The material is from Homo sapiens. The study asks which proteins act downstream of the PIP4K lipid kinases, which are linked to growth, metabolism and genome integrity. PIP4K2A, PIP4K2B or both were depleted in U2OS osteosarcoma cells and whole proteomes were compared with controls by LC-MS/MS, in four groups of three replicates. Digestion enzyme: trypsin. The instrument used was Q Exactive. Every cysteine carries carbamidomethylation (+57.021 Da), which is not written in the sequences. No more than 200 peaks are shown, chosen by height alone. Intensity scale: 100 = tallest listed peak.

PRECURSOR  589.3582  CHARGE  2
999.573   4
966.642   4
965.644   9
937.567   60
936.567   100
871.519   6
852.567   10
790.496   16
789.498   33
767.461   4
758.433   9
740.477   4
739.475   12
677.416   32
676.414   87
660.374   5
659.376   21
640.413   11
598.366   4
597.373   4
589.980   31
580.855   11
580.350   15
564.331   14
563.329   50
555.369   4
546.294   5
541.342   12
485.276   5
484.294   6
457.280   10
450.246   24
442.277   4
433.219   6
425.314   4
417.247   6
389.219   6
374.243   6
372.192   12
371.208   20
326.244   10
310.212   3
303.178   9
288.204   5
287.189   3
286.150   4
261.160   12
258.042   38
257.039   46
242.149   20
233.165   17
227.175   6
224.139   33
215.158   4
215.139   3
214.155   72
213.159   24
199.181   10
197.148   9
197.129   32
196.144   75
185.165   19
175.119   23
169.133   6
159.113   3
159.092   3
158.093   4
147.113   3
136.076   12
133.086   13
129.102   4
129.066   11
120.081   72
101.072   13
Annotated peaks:
y7 936.567
y5 676.414
imm. F 120.081
a2 214.155
y7 M+1 937.567
y4 563.329
b2-H2O 224.139
y6 789.498
y5 M+1 677.416
y3 450.246
y1 175.119
b2 242.149
b3-H2O 371.208
internal IF-CO 233.165
y6 M+1 790.496
precursor-H2O++ 580.350
y4 M+1 564.331
a1 101.072
internal IF 261.160
b3-NH3 372.192
precursor-H2O++ M+1 580.855
internal IL-CO 199.181
y2 303.178
b4-H2O 484.294
internal IFI 374.243
y3-NH3 433.219
b3 389.219
internal IL 227.175
b4-NH3 485.276
y1-NH3 158.093
y2-NH3 286.150
a2 M+1 215.158
b5-H2O 597.373
b5-NH3 598.366
Sequences that fit:
1) QIFILLFQR, 99%
Bond coverage: 7 of 8
Protein's organism: Homo sapiens
Observed mass: 1176.702 Da
Order taken from the database: Q1-I2